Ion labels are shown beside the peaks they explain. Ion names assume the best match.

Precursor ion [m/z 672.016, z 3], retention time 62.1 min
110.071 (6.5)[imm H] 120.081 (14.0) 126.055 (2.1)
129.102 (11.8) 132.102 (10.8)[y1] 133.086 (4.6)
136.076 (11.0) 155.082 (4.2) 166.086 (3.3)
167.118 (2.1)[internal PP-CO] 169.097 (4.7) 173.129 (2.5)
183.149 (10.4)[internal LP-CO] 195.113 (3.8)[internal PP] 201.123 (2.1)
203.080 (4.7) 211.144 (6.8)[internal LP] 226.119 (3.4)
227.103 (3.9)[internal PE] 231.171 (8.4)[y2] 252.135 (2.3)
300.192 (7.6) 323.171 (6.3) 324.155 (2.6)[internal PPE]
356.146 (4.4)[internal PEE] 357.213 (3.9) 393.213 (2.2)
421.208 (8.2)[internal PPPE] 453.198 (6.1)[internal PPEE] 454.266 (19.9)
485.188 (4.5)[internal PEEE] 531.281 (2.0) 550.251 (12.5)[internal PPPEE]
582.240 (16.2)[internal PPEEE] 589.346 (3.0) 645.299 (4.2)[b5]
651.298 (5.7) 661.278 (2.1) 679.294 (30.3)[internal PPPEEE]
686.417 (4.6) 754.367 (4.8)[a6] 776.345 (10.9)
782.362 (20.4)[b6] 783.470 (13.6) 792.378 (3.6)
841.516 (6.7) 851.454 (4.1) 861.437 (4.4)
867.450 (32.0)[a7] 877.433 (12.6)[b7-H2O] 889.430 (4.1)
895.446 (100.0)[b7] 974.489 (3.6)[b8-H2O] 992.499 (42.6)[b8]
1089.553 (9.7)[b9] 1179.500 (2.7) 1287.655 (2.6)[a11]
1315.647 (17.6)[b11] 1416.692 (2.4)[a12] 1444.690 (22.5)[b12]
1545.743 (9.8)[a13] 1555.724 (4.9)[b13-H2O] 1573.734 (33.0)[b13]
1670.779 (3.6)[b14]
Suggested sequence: EMIRDHLPPPEEEPLVL
P(correct): 99%
Close rivals: none
Molecular formula: C90H144N22O28S
Bond coverage: 11 of 16
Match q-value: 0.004
Source protein: NADH-cytochrome b5 reductase 3 (CYB5R3, P00387)
Position in protein: 256-272
Observed mass: 2013.026 Da

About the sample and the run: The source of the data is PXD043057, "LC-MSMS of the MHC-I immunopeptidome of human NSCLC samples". Sample species: Homo sapiens. The peptides went into the measurement without being digested by a protease. Measured on orbitrap.